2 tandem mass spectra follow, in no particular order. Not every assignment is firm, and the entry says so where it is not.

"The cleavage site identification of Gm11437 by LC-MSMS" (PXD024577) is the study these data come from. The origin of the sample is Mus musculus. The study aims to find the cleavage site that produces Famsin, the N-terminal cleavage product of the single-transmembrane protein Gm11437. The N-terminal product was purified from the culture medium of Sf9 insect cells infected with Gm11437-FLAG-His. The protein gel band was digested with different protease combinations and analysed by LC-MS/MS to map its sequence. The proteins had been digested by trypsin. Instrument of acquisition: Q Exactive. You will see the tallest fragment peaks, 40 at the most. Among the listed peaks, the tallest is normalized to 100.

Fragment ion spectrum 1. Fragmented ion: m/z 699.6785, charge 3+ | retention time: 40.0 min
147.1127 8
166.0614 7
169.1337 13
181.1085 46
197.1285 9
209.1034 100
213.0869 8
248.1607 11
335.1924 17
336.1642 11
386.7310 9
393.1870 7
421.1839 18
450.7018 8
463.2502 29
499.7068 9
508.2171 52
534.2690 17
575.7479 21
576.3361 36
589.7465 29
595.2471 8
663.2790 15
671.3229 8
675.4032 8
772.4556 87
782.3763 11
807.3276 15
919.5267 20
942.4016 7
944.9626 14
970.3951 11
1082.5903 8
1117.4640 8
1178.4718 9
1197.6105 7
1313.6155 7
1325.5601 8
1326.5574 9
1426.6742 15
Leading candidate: unidentified

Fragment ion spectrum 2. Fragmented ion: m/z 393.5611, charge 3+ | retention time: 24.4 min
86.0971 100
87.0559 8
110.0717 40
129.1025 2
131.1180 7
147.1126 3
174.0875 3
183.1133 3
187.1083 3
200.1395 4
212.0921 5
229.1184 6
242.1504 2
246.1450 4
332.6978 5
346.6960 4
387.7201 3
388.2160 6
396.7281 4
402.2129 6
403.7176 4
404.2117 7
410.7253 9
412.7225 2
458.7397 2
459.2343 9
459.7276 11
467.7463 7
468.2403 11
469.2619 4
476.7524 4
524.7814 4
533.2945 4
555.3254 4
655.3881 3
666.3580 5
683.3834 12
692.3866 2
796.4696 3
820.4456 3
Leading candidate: IQVRLGEHNI
Match confidence: doubtful, 30%
Also possible: LQVRLGEHNI (doubtful, 30%)
What each peak is (best match): imm(L/I) at 86.0971, imm(N) at 87.0559, imm(H) at 110.0717, y2-NH3 at 229.1184, b2 at 242.1504, y2 at 246.1450, y7-H2O(2+) at 410.7253, y8(2+) at 469.2619, y9-NH3(2+) at 524.7814, y9(2+) at 533.2945, b7 at 796.4696, y7-H2O at 820.4456